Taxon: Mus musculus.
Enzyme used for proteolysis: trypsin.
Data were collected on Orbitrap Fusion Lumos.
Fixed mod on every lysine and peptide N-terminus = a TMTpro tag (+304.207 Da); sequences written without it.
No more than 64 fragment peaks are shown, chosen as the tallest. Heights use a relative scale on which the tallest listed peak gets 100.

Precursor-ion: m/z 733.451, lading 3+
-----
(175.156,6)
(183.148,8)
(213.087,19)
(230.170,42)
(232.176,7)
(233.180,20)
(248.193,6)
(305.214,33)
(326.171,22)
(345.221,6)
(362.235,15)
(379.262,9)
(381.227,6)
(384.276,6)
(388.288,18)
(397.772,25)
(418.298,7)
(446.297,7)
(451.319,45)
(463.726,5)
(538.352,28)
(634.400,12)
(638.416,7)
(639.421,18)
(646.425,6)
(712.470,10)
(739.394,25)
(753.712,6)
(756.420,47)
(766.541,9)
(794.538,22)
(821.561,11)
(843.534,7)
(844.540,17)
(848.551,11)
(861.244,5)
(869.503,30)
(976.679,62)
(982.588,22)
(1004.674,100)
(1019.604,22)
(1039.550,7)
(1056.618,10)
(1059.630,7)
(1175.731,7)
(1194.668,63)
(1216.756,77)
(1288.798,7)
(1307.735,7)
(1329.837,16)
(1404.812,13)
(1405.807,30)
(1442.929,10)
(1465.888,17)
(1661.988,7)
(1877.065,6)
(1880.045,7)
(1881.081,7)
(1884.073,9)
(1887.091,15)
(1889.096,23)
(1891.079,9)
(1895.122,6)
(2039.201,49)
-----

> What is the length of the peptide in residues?
Length: 11 residues.

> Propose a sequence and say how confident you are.
1. GKPIPDIIW(+31.99)SK | fairly confident

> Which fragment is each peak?
213.087 PD internal, 305.214 cleaved tag, 326.171 IPD internal, 362.235 b1, 397.772 b2^2, 446.297 b3^2, 451.319 y1, 538.352 y2, 739.394 y3-NH3, 756.420 y3, 766.541 a2, 794.538 b2, 869.503 y4, 976.679 a4, 982.588 y5, 1004.674 b4, 1194.668 y7, 1216.756 b6, 1329.837 b7, 1404.812 y9, 1442.929 b8